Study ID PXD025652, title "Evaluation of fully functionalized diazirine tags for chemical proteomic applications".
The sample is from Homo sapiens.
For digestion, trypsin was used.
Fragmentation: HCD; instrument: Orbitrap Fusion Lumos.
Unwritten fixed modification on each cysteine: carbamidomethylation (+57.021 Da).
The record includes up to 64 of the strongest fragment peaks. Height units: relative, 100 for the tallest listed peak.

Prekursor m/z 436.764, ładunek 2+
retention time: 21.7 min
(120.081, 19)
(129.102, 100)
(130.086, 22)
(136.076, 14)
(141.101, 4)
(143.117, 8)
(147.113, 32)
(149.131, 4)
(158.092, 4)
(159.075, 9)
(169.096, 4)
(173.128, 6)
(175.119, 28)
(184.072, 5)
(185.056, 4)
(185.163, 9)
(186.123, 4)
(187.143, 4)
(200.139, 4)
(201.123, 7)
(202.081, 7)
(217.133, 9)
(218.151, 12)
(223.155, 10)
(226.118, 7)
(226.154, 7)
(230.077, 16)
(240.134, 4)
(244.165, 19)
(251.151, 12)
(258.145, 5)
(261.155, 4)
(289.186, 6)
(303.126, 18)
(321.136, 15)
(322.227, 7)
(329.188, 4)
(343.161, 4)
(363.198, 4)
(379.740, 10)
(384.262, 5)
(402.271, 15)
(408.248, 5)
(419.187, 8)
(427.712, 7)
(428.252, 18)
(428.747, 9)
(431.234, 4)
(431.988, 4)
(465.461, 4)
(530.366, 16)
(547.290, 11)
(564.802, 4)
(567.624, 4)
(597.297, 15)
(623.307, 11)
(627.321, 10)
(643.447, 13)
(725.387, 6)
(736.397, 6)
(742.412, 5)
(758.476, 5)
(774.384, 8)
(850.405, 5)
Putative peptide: NDIKLAAK
Reliability: 0.99
Chemical formula: C38H69N11O12; Bonds covered: 7 of 7; Protein: Serrate RNA effector molecule homolog (SRRT, Q9BXP5); Protein positions: 519-526; Protein's organism: Homo sapiens
Annotation:
(120.081, 19) [none]
(129.102, 100) [y1-H2O]
(130.086, 22) [y1-NH3]
(136.076, 14) [none]
(141.101, 4) [none]
(143.117, 8) [none]
(147.113, 32) [y1]
(149.131, 4) [none]
(158.092, 4) [none]
(159.075, 9) [none]
(169.096, 4) [none]
(173.128, 6) [none]
(175.119, 28) [none]
(184.072, 5) [none]
(185.056, 4) [none]
(185.163, 9) [none]
(186.123, 4) [none]
(187.143, 4) [none]
(200.139, 4) [y2-H2O]
(201.123, 7) [y2-NH3]
(202.081, 7) [a2]
(217.133, 9) [none]
(218.151, 12) [y2]
(223.155, 10) [none]
(226.118, 7) [none]
(226.154, 7) [none]
(230.077, 16) [b2]
(240.134, 4) [none]
(244.165, 19) [none]
(251.151, 12) [none]
(258.145, 5) [none]
(261.155, 4) [none]
(289.186, 6) [y3]
(303.126, 18) [none]
(321.136, 15) [none]
(322.227, 7) [y6^2]
(329.188, 4) [none]
(343.161, 4) [b3]
(363.198, 4) [none]
(379.740, 10) [y7^2]
(384.262, 5) [y4-H2O]
(402.271, 15) [y4]
(408.248, 5) [none]
(419.187, 8) [none]
(427.712, 7) [none]
(428.252, 18) [parent-NH3^2]
(428.747, 9) [none]
(431.234, 4) [none]
(431.988, 4) [none]
(465.461, 4) [none]
(530.366, 16) [y5]
(547.290, 11) [none]
(564.802, 4) [none]
(567.624, 4) [none]
(597.297, 15) [none]
(623.307, 11) [none]
(627.321, 10) [none]
(643.447, 13) [y6]
(725.387, 6) [none]
(736.397, 6) [none]
(742.412, 5) [none]
(758.476, 5) [y7]
(774.384, 8) [none]
(850.405, 5) [none]